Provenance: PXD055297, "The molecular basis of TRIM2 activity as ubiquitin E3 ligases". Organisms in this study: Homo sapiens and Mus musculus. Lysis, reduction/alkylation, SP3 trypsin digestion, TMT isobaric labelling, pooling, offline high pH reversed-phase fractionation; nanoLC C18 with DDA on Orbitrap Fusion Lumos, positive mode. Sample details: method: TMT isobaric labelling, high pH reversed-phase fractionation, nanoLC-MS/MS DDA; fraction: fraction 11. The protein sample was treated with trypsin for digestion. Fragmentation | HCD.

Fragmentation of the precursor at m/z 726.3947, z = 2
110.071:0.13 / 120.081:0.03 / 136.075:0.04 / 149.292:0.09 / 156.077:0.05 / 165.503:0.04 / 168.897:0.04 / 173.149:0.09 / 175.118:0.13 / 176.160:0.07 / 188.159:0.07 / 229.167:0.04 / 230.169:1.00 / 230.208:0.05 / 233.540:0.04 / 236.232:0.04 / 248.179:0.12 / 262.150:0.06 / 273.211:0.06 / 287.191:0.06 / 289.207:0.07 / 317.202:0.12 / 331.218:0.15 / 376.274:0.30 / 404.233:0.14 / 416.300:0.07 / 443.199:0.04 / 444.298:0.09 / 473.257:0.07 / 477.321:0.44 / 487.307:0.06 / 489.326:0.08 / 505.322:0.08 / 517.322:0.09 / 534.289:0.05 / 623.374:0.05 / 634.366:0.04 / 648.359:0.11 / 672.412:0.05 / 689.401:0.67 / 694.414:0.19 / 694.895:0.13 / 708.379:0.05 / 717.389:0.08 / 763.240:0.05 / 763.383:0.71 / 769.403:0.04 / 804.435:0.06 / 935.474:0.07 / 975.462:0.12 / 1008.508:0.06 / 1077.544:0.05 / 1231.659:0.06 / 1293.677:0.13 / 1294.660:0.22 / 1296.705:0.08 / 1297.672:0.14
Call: (tmt)-SSLMDPDTK(tmt) (prob. 99%)
Modifications: a TMT 6/10/11-plex tag on the N-terminus and a TMT 6/10/11-plex tag on K9; Chemical formula: C56[13C]8H108N12[15N]2O21S; Monoisotopic mass: 1450.7743 Da; Explained intensity: 56%; Cleavages seen: 7 of 8; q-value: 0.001; Specificity: one end was not made by the enzyme; Order taken from the database: P6-D7
Assigned peaks: 376.274 -> y1 +K(tmt), 477.321 -> y2 +T, 689.401 -> y4 +PD, 804.435 -> y5 +D, 935.474 -> y6 +M, 317.202 -> b1 +(tmt)-S, 404.233 -> b2 +S, 517.322 -> b3 +L, 648.359 -> b4 +M, 763.383 -> b5 +D, 975.462 -> b7 +PD, 289.207 -> a1, 489.326 -> a3, 717.389 -> parent-H2O(2+), 230.169 -> whole tag